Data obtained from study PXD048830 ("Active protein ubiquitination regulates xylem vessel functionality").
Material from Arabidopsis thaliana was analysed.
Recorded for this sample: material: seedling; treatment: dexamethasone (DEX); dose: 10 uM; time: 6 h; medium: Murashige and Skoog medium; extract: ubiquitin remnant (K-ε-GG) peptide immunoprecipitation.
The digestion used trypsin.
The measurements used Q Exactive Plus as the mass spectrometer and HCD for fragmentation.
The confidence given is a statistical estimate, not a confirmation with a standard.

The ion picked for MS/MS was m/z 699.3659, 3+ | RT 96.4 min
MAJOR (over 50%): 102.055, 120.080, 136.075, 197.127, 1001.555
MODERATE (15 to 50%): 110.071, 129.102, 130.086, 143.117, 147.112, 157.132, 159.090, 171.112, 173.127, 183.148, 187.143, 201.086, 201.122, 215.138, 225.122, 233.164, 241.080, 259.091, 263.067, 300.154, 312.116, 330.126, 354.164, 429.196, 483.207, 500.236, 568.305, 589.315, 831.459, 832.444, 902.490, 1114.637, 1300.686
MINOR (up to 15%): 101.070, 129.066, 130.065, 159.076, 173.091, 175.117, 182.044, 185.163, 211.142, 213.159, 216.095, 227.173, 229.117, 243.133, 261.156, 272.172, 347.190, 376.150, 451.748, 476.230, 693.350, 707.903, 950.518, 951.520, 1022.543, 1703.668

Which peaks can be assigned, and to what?
147.112 [y1+], 347.190 [y3+], 476.230 [y4+], 589.315 [y5+], 831.459 [y6+], 902.490 [y7+], 451.748 [y7++], 1001.555 [y8+], 1114.637 [y9+], 225.122 [b2+], 354.164 [b3+], 483.207 [b4+], 129.102 [y1-H2O+], 130.086 [y1-NH3+], 130.065 [y2-NH3++], 197.127 [a2+], 693.350 [parent-H2O+++], 300.154 [int. IDA], 312.116 [int. EEA-H2O], 330.126 [int. EEA], 429.196 [int. AEID], 101.070 [immonium Q], 102.055 [immonium E]

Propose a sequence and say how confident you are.
[Gln->pyro-Glu]-QLEEAEIDAIVAK[GG]IEAEK (0.99)

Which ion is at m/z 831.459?
The signal at m/z 831.459 is annotated y6+: the last 6 residues (KIEAEK), charge 1+.